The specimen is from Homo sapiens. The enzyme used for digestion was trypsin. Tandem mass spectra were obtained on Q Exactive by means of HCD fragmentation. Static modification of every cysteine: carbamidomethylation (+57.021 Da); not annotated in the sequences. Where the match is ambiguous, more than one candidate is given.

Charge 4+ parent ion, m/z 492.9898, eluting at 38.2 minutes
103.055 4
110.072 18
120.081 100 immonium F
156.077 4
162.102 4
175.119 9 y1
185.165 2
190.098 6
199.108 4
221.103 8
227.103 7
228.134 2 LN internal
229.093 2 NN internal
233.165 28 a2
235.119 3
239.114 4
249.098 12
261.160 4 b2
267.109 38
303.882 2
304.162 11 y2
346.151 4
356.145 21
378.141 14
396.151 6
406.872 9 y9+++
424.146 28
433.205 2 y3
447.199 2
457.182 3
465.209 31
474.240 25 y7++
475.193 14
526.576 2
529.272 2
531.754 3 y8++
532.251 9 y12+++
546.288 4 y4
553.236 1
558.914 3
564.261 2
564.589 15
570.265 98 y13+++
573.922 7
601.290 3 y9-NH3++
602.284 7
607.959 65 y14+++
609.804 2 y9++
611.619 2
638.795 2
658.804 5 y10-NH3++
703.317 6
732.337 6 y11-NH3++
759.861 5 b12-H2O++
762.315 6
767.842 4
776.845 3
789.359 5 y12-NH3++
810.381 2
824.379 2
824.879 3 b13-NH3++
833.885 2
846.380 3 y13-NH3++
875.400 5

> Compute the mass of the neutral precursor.
Neutral mass: 1967.930 Da; formula: (m/z − 1.00728) × 4.

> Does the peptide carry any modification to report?
Modifications to report: none.

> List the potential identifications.
FLNNFDRDMNRLEER
Match probability: 0.99
Close rivals: none close

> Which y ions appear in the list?
y1, y2, y3, y4, y7, y8, y9, y12, y13 and y14.

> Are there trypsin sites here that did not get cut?
2 in total, after R7 and R11.

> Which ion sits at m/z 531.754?
m/z 531.754, ion y8++, the last 8 residues (DMNRLEER), charge 2+.